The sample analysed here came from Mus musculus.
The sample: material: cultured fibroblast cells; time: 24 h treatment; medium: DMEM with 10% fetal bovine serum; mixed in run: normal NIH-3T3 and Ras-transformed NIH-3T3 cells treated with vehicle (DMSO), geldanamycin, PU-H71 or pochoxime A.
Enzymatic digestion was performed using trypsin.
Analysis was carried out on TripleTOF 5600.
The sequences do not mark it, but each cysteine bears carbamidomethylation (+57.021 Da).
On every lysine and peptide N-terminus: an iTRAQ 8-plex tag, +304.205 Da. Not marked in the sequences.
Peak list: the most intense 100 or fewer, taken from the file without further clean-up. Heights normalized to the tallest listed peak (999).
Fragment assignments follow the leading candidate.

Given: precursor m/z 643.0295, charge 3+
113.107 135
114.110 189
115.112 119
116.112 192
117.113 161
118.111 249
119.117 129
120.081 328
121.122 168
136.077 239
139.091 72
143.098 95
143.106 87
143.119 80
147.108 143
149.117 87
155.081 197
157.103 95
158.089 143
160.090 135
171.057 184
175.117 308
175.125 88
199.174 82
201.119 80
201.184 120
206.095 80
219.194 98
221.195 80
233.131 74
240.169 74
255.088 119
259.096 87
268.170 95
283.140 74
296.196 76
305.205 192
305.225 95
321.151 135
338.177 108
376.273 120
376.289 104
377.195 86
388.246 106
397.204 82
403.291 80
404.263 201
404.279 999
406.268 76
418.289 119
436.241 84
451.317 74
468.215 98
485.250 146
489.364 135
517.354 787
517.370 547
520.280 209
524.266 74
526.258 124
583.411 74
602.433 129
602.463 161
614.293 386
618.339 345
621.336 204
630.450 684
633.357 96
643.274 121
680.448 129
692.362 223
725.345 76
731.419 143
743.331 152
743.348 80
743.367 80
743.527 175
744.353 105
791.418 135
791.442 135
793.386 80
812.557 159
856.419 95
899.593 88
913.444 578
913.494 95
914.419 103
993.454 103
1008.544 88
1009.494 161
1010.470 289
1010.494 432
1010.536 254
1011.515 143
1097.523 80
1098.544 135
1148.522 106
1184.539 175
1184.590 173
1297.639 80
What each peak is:
- reporter ion, 113.107
- reporter ion, 114.110
- reporter ion, 115.112
- reporter ion, 116.112
- reporter ion, 117.113
- reporter ion, 118.111
- reporter ion, 119.117
- reporter ion, 121.122
- Y immonium, 136.077
- internal-PG, 155.081
- y1-NH3, 158.089
- y1, 175.117
- y2-NH3, 321.151
- y2, 338.177
- a1, 376.289
- internal-PGLE, 397.204
- b1, 404.279
- y3-NH3, 468.215
- y3, 485.250
- a2, 489.364
- b2, 517.370
- a3, 602.463
- y4, 614.293
- b3, 630.450
- y5, 743.331
- b4, 743.527
- b5-H2O, 812.557
- y6, 856.419
- b6-H2O, 899.593
- y7, 913.444
- y8-NH3, 993.454
- y8, 1010.494
- y9, 1097.523
- y10, 1184.539
- y11, 1297.639
Assignment: VLLLSSPGLEEFYR - 99%
Modified residues: only the fixed ones; Theoretical neutral mass: 1926.0769 Da; Error: -5.3 ppm; Share of listed intensity explained: 48%; Bond coverage: 13 of 13; From protein: Cell cycle and apoptosis regulator protein 2 (Ccar2, Q8VDP4); Organism: Mus musculus